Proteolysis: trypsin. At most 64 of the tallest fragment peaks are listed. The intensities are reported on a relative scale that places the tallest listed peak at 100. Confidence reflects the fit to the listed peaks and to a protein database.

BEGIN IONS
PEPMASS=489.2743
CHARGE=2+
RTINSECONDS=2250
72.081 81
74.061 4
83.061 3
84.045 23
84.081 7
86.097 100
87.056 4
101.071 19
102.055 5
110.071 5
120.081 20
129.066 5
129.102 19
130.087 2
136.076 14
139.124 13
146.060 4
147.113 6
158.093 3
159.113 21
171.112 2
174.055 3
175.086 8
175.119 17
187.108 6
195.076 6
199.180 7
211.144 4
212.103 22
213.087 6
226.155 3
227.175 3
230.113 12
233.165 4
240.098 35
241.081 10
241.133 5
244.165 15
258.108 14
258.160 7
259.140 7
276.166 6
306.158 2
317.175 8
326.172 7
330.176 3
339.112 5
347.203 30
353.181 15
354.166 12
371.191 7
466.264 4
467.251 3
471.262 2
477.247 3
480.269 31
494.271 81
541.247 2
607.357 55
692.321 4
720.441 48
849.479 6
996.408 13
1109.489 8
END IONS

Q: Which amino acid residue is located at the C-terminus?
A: The residue is arginine (R).

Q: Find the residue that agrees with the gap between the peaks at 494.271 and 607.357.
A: Measured gap 113.086 versus residue mass 113.084: a match to leucine or isoleucine (L/I).

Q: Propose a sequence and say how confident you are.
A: QEIIFATR
P(correct): 99%
Other possibilities: n/a

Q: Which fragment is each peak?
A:
m/z 74.061: immonium T
m/z 84.045: immonium E-H2O
m/z 86.097: immonium L/I
m/z 101.071: a1
m/z 102.055: immonium E
m/z 120.081: immonium F
m/z 158.093: y1-NH3
m/z 175.119: y1
m/z 199.180: int II-CO
m/z 227.175: int II
m/z 230.113: a2
m/z 240.098: b2-H2O
m/z 241.081: b2-NH3
m/z 258.108: b2
m/z 259.140: y2-NH3
m/z 276.166: y2
m/z 330.176: y3-NH3
m/z 347.203: y3
m/z 353.181: b3-H2O
m/z 354.166: b3-NH3
m/z 371.191: b3
m/z 466.264: b4-H2O
m/z 467.251: b4-NH3
m/z 477.247: y4-NH3
m/z 480.269: parent-H2O^2
m/z 494.271: y4
m/z 607.357: y5
m/z 720.441: y6
m/z 849.479: y7